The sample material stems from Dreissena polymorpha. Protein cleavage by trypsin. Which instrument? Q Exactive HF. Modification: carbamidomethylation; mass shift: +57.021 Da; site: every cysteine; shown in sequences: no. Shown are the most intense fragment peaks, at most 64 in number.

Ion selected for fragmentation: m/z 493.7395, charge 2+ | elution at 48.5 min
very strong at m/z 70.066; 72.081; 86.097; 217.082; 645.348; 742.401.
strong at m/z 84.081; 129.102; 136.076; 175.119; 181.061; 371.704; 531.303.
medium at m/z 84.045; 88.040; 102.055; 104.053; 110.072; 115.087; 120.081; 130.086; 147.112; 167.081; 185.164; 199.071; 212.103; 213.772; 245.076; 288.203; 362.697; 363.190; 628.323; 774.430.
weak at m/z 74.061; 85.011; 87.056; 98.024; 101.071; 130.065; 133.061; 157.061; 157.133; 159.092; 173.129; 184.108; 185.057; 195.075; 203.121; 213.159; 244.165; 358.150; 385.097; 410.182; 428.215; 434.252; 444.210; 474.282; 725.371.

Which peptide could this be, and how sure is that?
1) DEPNGWIR [99%]

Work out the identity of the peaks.
175.119	y1
288.203	y2
474.282	y3
531.303	y4
645.348	y5
742.401	y6
371.704	y6++
245.076	b2
628.323	y5-NH3
725.371	y6-NH3
363.190	y6-NH3++
88.040	a1
217.082	a2
184.108	int(PN-CO)
212.103	int(PN)
358.150	int(NGW)
70.066	imm. P
84.045	imm. E-H2O
86.097	imm. L/I
87.056	imm. N
102.055	imm. E
159.092	imm. W

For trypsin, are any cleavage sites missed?
Missed sites: 0.